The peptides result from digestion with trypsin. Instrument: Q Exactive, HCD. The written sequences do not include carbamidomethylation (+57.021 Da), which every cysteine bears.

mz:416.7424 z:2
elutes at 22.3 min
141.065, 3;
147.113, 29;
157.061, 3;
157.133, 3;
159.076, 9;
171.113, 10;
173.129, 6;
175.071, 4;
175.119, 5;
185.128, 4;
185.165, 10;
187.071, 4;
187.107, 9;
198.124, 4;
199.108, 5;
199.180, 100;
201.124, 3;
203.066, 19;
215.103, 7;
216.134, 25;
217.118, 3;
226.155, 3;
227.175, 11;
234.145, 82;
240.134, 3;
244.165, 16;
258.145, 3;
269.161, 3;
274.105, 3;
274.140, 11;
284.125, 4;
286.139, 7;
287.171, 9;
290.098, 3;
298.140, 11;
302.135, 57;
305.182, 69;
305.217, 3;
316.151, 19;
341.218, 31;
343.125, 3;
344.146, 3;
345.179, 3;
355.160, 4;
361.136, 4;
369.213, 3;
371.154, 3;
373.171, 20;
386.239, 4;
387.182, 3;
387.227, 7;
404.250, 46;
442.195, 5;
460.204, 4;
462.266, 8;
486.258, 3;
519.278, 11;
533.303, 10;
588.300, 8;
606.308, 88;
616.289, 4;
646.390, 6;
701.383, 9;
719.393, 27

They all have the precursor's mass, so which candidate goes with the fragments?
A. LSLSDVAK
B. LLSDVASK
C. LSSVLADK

B; LLSDVASK.

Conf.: high, 99%
Fragment assignments:
a2: 199.18
y6: 606.31
y2: 234.15
y3: 305.18
SDV internal: 302.14
y4: 404.25
y1: 147.11
y7: 719.39
y2-H2O: 216.13
SDVA internal: 373.17
LSD internal: 316.15
SD internal: 203.07
b2: 227.18
y5: 519.28
LSD-H2O internal: 298.14
VA internal: 171.11
y3-H2O: 287.17
DV-CO internal: 187.11
y7-H2O: 701.38
AS internal: 159.08
y6-H2O: 588.30
DV internal: 215.10
y4-NH3: 387.23
DVA internal: 286.14
LS-CO internal: 173.13
SDV-H2O internal: 284.13
SD-CO internal: 175.07
y4-H2O: 386.24
VAS internal: 258.15
y2-NH3: 217.12
VAS-H2O internal: 240.13
LS internal: 201.12
AS-H2O internal: 141.07